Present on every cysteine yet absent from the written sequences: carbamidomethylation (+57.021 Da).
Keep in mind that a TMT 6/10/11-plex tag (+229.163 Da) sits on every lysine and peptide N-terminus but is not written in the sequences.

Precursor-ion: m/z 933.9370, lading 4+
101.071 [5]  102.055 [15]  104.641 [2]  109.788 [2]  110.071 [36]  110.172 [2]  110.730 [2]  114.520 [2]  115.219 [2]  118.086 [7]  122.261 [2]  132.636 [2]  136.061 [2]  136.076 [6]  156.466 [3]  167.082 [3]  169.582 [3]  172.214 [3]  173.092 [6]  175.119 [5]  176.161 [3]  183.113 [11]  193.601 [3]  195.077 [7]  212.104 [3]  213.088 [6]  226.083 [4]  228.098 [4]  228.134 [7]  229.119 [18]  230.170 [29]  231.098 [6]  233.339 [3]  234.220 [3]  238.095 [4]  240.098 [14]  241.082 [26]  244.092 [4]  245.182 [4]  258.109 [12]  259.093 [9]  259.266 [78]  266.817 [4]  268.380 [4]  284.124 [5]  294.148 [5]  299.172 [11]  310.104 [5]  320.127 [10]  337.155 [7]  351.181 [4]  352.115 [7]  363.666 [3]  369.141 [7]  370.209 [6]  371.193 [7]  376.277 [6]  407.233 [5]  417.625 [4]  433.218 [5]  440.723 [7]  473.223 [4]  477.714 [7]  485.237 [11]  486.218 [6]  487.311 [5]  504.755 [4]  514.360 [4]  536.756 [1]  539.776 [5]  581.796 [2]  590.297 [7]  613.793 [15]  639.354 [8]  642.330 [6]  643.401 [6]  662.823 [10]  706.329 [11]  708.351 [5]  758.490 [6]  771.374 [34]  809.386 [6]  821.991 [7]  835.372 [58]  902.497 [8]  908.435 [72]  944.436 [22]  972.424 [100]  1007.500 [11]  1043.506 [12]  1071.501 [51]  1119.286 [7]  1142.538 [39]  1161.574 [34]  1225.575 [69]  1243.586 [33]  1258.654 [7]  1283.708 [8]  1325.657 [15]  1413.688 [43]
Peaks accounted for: y1 +V at 118.09, b4 at 706.33, b5 +E at 835.37, b6 +H at 972.42, b7 +V at 1071.50, b8 +A at 1142.54, b9 +T at 1243.59, b11 +VA at 1413.69, y2-H2O at 229.12, y4-H2O at 486.22, b4-CH4SO at 642.33, b5-CH4SO at 771.37, b6-CH4SO at 908.44, b6-H2O²⁺ at 477.71, b7-CH4SO at 1007.50, b9-H2O at 1225.58, b10-H2O²⁺ at 662.82, a6 at 944.44, a7 at 1043.51, imm Q at 101.07, imm E at 102.06, imm H at 110.07, intact tag at 230.17
Candidate: M(ox)AEEEHVATVALVEKNEEDENEEEQEEV (90%)
PTMs: oxidation on M1; Formula: C149[13C]8H248N36[15N]2O64S; Share of listed intensity explained: 56%; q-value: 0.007

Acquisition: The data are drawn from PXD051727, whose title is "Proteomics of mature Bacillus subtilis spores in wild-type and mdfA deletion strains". Sample source (organism): Bacillus subtilis PY79. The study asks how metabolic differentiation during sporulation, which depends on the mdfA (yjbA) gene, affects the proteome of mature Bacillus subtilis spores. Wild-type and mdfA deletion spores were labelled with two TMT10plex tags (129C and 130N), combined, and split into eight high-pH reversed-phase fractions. The proteins had been digested by trypsin. Acquired on Orbitrap Fusion.